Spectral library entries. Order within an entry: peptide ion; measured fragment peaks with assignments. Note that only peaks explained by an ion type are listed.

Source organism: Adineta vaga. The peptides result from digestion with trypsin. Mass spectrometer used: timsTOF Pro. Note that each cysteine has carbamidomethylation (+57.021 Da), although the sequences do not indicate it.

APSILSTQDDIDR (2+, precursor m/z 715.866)
peak 256.129 / 7 = b3
peak 298.176 / 9 = internal PSI
peak 341.221 / 12 = a4
peak 351.204 / 13 = b4-H2O
peak 369.214 / 13 = b4
peak 403.230 / 8 = y3
peak 482.298 / 11 = b5
peak 518.256 / 8 = y4
peak 633.285 / 14 = y5
peak 671.338 / 3 = y12-H2O++
peak 680.344 / 17 = y12++
peak 761.342 / 22 = y6
peak 862.392 / 38 = y7
peak 949.424 / 100 = y8
peak 1044.492 / 4 = y9-H2O
peak 1045.481 / 6 = y9-NH3
peak 1062.509 / 71 = y9
peak 1175.596 / 11 = y10
peak 1262.622 / 25 = y11
peak 1341.673 / 6 = y12-H2O
Confidence: 99%

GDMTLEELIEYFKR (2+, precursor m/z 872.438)
peak 304.097 / 1 = b3
peak 387.134 / 5 = b4-H2O
peak 405.145 / 6 = b4
peak 450.285 / 4 = y3
peak 475.225 / 1 = internal MTLE
peak 490.234 / 2 = a5
peak 500.218 / 6 = b5-H2O
peak 518.230 / 6 = b5
peak 568.275 / 2 = internal EYFK
peak 613.349 / 5 = y4
peak 629.260 / 4 = b6-H2O
peak 647.273 / 6 = b6
peak 670.366 / 5 = y10++
peak 742.388 / 17 = y5
peak 748.321 / 2 = a7
peak 758.301 / 3 = b7-H2O
peak 776.311 / 6 = b7
peak 786.416 / 4 = y12++
peak 838.454 / 2 = y6-NH3
peak 855.474 / 15 = y6
peak 889.395 / 5 = b8
peak 968.560 / 11 = y7
peak 1002.479 / 3 = b9
peak 1079.590 / 2 = y8-H2O
peak 1097.599 / 18 = y8
peak 1226.645 / 19 = y9
peak 1339.717 / 6 = y10
peak 1440.778 / 11 = y11
peak 1571.817 / 24 = y12
peak 1743.864 / 100 = parent
Confidence: 99%

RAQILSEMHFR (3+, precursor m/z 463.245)
peak 295.649 / 4 = y4++
peak 322.186 / 11 = y2
peak 328.208 / 7 = a3
peak 335.206 / 2 = b6++
peak 338.197 / 2 = b3-H2O
peak 339.174 / 5 = b3-NH3
peak 351.163 / 3 = y5-H2O++
peak 356.205 / 48 = b3
peak 441.294 / 45 = a4
peak 442.220 / 11 = y3-NH3
peak 452.259 / 6 = b4-NH3
peak 457.239 / 2 = parent-H2O+++
peak 457.577 / 5 = parent-NH3+++
peak 459.247 / 45 = y3
peak 469.289 / 60 = b4
peak 554.376 / 9 = a5
peak 565.341 / 4 = b5-NH3
peak 582.373 / 18 = b5
peak 590.289 / 45 = y4
peak 641.411 / 3 = a6
peak 651.395 / 14 = b6-H2O
peak 652.378 / 2 = b6-NH3
peak 669.408 / 7 = b6
peak 701.312 / 10 = y5-H2O
peak 719.328 / 33 = y5
peak 770.452 / 31 = a7
peak 780.431 / 5 = b7-H2O
peak 788.351 / 8 = y6-H2O
peak 789.339 / 19 = y6-NH3
peak 798.446 / 30 = b7
peak 806.360 / 100 = y6
peak 901.492 / 4 = a8
peak 902.423 / 8 = y7-NH3
peak 919.438 / 16 = y7
peak 929.485 / 4 = b8
Confidence: 99%

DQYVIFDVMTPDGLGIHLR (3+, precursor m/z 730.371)
peak 227.067 / 4 = b2-NH3
peak 244.092 / 5 = b2
peak 362.169 / 17 = internal FDV
peak 376.190 / 6 = internal IFD
peak 407.158 / 39 = b3
peak 475.255 / 4 = internal VIFD
peak 478.229 / 4 = a4
peak 489.199 / 13 = b4-NH3
peak 506.224 / 31 = b4
peak 591.316 / 4 = a5
peak 595.375 / 6 = y5
peak 605.328 / 6 = y11++
peak 619.310 / 26 = b5
peak 712.373 / 5 = y13++
peak 724.364 / 6 = parent-H2O+++
peak 765.476 / 7 = y7
peak 766.386 / 5 = b6
peak 777.401 / 4 = y14-NH3++
peak 880.492 / 4 = y8
peak 881.401 / 6 = b7
peak 951.465 / 4 = b17++
peak 960.537 / 4 = y9-NH3
peak 963.442 / 4 = b8-NH3
peak 977.554 / 100 = y9
peak 980.467 / 8 = b8
peak 1078.607 / 39 = y10
peak 1209.639 / 10 = y11
peak 1308.714 / 9 = y12
peak 1423.740 / 6 = y13
peak 1570.803 / 40 = y14
peak 1665.882 / 12 = y15-H2O
peak 1683.899 / 50 = y15
peak 1782.953 / 37 = y16
peak 1946.032 / 34 = y17
Confidence: 99%

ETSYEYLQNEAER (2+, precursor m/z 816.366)
peak 231.097 / 3 = b2
peak 251.105 / 2 = internal SY
peak 300.120 / 11 = b3-H2O
peak 304.165 / 4 = y2
peak 318.132 / 5 = b3
peak 375.202 / 15 = y3
peak 380.147 / 6 = internal SYE
peak 453.201 / 11 = a4
peak 463.183 / 27 = b4-H2O
peak 481.195 / 11 = b4
peak 486.233 / 7 = y4-H2O
peak 504.241 / 12 = y4
peak 511.749 / 5 = y8++
peak 576.269 / 3 = y9++
peak 592.228 / 39 = b5-H2O
peak 601.254 / 6 = y5-NH3
peak 610.236 / 28 = b5
peak 618.286 / 55 = y5
peak 692.316 / 6 = y11-H2O++
peak 701.323 / 7 = y11++
peak 728.335 / 9 = y6-H2O
peak 729.315 / 18 = y6-NH3
peak 743.329 / 3 = y12-NH3++
peak 746.344 / 92 = y6
peak 755.290 / 26 = b6-H2O
peak 773.298 / 14 = b6
peak 807.361 / 13 = parent-H2O++
peak 842.395 / 3 = y7-NH3
peak 859.427 / 94 = y7
peak 868.371 / 19 = b7-H2O
peak 886.383 / 7 = b7
peak 996.437 / 5 = b8-H2O
peak 1005.467 / 6 = y8-NH3
peak 1014.432 / 5 = b8
peak 1022.490 / 100 = y8
peak 1151.533 / 43 = y9
peak 1314.596 / 13 = y10
peak 1383.622 / 12 = y11-H2O
peak 1401.637 / 15 = y11
peak 1502.683 / 9 = y12
peak 1631.723 / 37 = parent
Confidence: 99%

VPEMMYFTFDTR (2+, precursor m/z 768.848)
peak 227.103 / 4 = internal PE
peak 276.166 / 15 = y2
peak 298.175 / 1 = a3
peak 308.159 / 1 = b3-H2O
peak 326.171 / 11 = b3
peak 358.144 / 13 = internal PEM
peak 374.170 / 1 = y3-NH3
peak 391.195 / 3 = y3
peak 429.217 / 4 = a4
peak 457.213 / 9 = b4
peak 489.186 / 11 = internal PEMM
peak 538.262 / 7 = y4
peak 543.228 / 1 = internal MYFT
peak 560.258 / 5 = a5
peak 588.254 / 8 = b5
peak 606.266 / 1 = y9++
peak 639.310 / 21 = y5
peak 652.249 / 9 = internal PEMMY
peak 723.323 / 5 = a6
peak 751.313 / 7 = b6
peak 786.378 / 39 = y6
peak 799.313 / 6 = internal PEMMYF
peak 870.390 / 2 = a7
peak 898.387 / 3 = b7
peak 931.425 / 1 = y7-H2O
peak 949.443 / 47 = y7
peak 981.423 / 1 = b8-H2O
peak 999.428 / 1 = b8
peak 1080.482 / 29 = y8
peak 1211.522 / 26 = y9
peak 1261.540 / 2 = b10
peak 1322.553 / 2 = y10-H2O
peak 1340.564 / 15 = y10
peak 1419.610 / 6 = y11-H2O
peak 1437.621 / 99 = y11
peak 1536.688 / 100 = parent
Confidence: 99%